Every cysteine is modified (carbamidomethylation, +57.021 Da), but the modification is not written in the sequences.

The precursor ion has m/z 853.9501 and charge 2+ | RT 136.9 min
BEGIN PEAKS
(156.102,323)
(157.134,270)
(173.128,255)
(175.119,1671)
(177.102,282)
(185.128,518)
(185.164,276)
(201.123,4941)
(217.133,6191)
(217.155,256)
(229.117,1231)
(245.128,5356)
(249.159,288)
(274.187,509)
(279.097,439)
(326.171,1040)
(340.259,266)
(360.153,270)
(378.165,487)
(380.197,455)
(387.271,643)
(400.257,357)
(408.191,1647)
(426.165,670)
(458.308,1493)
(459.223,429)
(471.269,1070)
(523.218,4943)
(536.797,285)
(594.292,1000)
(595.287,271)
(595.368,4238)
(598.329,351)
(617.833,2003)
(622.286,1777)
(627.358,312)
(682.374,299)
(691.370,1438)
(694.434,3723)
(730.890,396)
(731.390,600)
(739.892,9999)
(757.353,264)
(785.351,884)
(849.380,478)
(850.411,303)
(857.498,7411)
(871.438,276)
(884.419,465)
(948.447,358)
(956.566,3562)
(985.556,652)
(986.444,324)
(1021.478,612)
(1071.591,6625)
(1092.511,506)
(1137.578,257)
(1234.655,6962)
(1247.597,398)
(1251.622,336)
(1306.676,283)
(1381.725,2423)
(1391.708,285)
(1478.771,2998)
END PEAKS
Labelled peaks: 175.119 y1 +R, 274.187 y2 +V, 387.271 y3 +L, 458.308 y4 +A, 595.368 y5 +H, 694.434 y6 +V, 857.498 y7 +Y, 956.566 y8 +V, 1071.591 y9 +D, 1234.655 y10 +Y, 617.833 y10++, 1381.725 y11 +F, 691.370 y11++, 1478.771 y12 +P, 739.892 y12++, 229.117 b2 +DI, 326.171 b3 +P, 730.890 y12-H2O++, 201.123 a2, 157.134 internal AL-CO, 185.128 internal AL, 217.133 internal PF-CO, 245.128 internal PF, 279.097 internal YD, 378.165 internal YDV, 408.191 internal PFY, 426.165 internal FYD, 523.218 internal PFYD, 622.286 internal PFYDV, 785.351 internal PFYDVY, 731.390 y12-H2O++ 13C
Call: DIPFYDVYVHALVR
Estimated confidence: 99%
Mods: none | Molecular formula: C82H119N19O21 | Mass error: +1.7 ppm | Explained intensity: 87% | Bond coverage: 12 of 13 | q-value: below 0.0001 | Protein match: Valine--tRNA ligase (valS, O67411) | Taxon: Aquifex aeolicus | Neutral mass: 1705.886 Da | Order not shown by the fragments: D1-I2

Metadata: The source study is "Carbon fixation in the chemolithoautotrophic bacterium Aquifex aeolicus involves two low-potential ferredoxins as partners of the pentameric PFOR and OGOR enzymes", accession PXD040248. The sample was prepared from Aquifex aeolicus. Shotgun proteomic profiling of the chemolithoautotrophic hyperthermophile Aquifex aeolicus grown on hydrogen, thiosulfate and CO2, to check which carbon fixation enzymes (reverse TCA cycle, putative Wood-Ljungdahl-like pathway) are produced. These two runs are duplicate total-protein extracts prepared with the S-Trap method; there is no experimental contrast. Protease: trypsin. The instrument in this experiment was Q Exactive; ions were fragmented by HCD.